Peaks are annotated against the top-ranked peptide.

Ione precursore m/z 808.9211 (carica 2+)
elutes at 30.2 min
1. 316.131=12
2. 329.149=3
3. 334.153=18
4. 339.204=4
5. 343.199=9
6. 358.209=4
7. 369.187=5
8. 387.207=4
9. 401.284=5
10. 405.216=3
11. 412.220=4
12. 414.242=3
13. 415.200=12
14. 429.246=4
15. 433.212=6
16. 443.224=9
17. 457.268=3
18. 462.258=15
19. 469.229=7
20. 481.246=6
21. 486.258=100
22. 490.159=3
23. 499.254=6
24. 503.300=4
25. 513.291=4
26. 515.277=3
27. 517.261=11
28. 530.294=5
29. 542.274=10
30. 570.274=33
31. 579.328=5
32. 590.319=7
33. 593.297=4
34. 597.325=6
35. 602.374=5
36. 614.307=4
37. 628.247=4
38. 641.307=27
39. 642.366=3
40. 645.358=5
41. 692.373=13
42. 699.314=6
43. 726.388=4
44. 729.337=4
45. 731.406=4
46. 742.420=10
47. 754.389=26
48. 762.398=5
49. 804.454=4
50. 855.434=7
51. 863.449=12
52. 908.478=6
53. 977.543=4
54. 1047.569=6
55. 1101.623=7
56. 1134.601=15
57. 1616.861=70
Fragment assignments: 462.258 (y4) | 590.319 (y5) | 762.398 (y7) | 863.449 (y8) | 1047.569 (y10) | 433.212 (b4) | 570.274 (b5) | 641.307 (b6) | 754.389 (b7) | 855.434 (b8) | 515.277 (y10-H2O++) | 316.131 (b3-H2O) | 415.200 (b4-H2O) | 908.478 (b9-H2O) | 405.216 (a4) | 542.274 (a5) | 358.209 (int. TQK) | 429.246 (int. ATQK)
Sequence: MTTVHAITATQKTVD (prob. 0.99)
Molecular formula: C68H117N19O24S; Calculated mass: 1615.8240 Da; Precursor mass error: +2.3 ppm; Bonds covered: 7 of 14; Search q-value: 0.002; Observed mass: 1615.828 Da

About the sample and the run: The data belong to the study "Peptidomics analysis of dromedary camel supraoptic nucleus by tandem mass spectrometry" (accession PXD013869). Sampled organism(s): Camelus dromedarius. Supraoptic nucleus extracted in aqueous 2,5-dihydroxybenzoic acid; extracts pooled by season, fractionated on C18 HPLC (HFBA) every 2 min; selected fractions analysed by nano-LC (PepMap C18, formic acid/acetonitrile) MS/MS on Bruker Impact HD with CaptiveSpray. Experimental condition: run type: fraction series; material: supraoptic nucleus; setting: winter; extract: aqueous 2,5-dihydroxybenzoic acid extract, C18 HPLC fraction. The analysis was done without digesting the sample with a protease. Measurements were performed with impact HD as the instrument.